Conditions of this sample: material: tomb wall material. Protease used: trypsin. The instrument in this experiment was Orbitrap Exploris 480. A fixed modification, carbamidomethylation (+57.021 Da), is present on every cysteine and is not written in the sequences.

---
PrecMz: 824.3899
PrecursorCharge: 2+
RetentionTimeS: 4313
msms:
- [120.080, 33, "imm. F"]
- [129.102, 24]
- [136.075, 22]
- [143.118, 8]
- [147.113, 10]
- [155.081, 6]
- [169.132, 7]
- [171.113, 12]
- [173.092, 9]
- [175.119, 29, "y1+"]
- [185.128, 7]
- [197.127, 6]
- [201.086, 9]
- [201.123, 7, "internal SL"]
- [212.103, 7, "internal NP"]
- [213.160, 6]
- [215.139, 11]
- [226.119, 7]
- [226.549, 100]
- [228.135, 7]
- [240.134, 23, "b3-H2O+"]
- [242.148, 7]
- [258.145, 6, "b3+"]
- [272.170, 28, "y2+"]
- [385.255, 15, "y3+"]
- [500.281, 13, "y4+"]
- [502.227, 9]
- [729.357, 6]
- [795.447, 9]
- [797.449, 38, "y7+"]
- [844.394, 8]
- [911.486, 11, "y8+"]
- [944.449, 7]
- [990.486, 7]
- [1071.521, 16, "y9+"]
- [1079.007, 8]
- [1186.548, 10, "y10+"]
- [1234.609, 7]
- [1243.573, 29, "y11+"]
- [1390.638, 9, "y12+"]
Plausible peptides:
1. GSLFGDCNPTVDIPR - 99%
Modifications: only the fixed ones; Molecular formula: C70H110N20O24S; Calculated monoisotopic mass: 1646.7723 Da; Precursor error: -4.3 ppm; Share of listed intensity explained: 47%; Bond coverage: 10 of 14; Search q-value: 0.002; Measured neutral mass: 1646.765 Da; Specificity: one end was not made by the enzyme